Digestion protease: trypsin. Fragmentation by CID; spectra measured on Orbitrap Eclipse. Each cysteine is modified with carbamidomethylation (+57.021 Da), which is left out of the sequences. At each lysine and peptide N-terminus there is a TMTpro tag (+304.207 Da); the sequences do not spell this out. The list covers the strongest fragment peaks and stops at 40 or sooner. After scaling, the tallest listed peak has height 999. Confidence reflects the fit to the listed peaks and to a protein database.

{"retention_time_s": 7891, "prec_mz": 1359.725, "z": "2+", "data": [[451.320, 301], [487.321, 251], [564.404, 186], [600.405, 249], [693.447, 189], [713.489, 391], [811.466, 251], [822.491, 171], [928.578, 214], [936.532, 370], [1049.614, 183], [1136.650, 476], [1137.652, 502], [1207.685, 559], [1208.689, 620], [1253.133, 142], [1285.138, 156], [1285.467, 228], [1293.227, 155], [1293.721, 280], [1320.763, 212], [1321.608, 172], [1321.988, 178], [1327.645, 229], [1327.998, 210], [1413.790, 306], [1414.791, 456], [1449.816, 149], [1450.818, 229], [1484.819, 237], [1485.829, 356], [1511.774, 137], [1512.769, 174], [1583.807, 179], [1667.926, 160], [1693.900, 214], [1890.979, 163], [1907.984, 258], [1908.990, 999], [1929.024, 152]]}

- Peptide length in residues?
  18 amino acid residues.

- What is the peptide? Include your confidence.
  S[Phospho]ILISQNEEIASLNEELK
Chance of being right: 99%
Not ruled out: none close

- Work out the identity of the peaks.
  451.32 → y1
564.40 → y2
693.45 → y3
822.49 → y4
936.53 → y5
1049.61 → y6
1136.65 → y7
1207.69 → y8
1320.76 → y9
1449.82 → y10
1907.98 → y14
811.47 → b4
1511.77 → b10
1890.98 → y14-NH3
487.32 → b2-H3PO4
600.41 → b3-H3PO4
713.49 → b4-H3PO4
928.58 → b6-H3PO4
1413.79 → b10-H3PO4
1484.82 → b11-H3PO4
1137.65 → y7 iso1
1208.69 → y8 iso1
1414.79 → b10-H3PO4 iso1
1450.82 → y10 iso1
1485.83 → b11-H3PO4 iso1
1512.77 → b10 iso1

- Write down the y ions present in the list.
  y1, y2, y3, y4, y5, y6, y7, y8, y9, y10 and y14.